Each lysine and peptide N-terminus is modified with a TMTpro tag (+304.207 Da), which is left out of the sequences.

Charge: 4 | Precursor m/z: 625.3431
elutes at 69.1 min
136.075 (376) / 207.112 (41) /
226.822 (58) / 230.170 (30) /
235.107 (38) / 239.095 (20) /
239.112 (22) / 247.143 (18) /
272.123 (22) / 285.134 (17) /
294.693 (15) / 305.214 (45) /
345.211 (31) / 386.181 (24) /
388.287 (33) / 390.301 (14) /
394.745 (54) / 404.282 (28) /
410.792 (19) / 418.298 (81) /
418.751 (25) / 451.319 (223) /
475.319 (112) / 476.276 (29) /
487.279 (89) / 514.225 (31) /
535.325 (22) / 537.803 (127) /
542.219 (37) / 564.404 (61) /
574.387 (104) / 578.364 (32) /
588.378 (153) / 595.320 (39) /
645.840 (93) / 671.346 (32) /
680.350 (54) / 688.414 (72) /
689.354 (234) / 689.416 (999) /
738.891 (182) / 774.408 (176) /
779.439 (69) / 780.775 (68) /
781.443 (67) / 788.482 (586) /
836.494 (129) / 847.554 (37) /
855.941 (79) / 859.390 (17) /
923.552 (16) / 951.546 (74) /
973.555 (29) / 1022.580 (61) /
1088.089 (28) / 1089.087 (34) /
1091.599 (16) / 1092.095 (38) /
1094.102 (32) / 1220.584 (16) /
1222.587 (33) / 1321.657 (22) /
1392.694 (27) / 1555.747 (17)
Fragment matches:
ion	m/z
y1 +K	451.32
y2 +H	588.38
y2²⁺	294.69
y4 +FT	836.49
y4²⁺	418.75
y5 +H	973.56
y5²⁺	487.28
y6²⁺ +T	537.80
y7²⁺ +D	595.32
y8²⁺ +T	645.84
y9²⁺ +S	689.35
y10²⁺ +V	738.89
y11²⁺ +A	774.41
y12²⁺ +Y	855.94
b1 +L	418.30
b2 +G	475.32
b3 +V	574.39
b4 +D	689.42
b5 +V	788.48
b6 +Y	951.55
b7 +A	1022.58
y9-H2O²⁺	680.35
a1	390.30
a6	923.55
int. YA-CO	207.11
int. YA	235.11
int. TH	239.11
int. GVD	272.12
int. HF	285.13
int. THF	386.18
imm(Y)	136.08
whole tag	305.21
Plausible peptides:
1. LGVDVYAVSTDTHFTHK (very likely)
Formula: C101[13C]14H178N24[15N]4O33; Share of listed intensity explained: 79%; Observed mass: 2497.343 Da; Order taken from the database: F14-T15

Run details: Cleavage enzyme: trypsin. Acquired on Orbitrap Fusion Lumos.